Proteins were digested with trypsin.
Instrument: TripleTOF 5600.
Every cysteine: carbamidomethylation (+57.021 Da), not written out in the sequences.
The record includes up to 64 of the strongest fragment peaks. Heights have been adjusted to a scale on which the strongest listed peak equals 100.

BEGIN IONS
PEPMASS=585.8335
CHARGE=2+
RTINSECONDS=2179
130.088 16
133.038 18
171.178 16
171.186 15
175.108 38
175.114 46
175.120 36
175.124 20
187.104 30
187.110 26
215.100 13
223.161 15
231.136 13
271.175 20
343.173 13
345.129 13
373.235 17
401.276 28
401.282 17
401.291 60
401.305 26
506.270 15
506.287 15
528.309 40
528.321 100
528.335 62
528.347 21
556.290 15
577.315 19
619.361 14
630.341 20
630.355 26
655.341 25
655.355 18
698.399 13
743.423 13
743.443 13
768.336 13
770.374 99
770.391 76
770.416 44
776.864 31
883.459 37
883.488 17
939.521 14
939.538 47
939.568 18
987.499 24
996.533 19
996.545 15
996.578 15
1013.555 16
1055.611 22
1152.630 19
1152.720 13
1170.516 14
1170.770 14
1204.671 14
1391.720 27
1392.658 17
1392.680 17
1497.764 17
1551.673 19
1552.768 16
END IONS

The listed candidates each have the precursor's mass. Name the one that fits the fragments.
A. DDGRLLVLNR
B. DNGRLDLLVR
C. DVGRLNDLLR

Choose C, DVGRLNDLLR. Count of matched b and y ions: 4 for A, 5 for B and 11 for C.

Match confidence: almost certain, 99%
Annotated peaks:
175.120 → y1 +R
401.291 → y3 +LL
630.355 → y5 +ND
743.443 → y6 +L
1055.611 → y9 +VGR
528.321 → y9++
215.100 → b2 +DV
655.355 → b6
770.374 → b7 +D
883.459 → b8 +L
996.545 → b9 +L
271.175 → y2-NH3
939.538 → y8-NH3
187.110 → a2
577.315 → parent-NH3++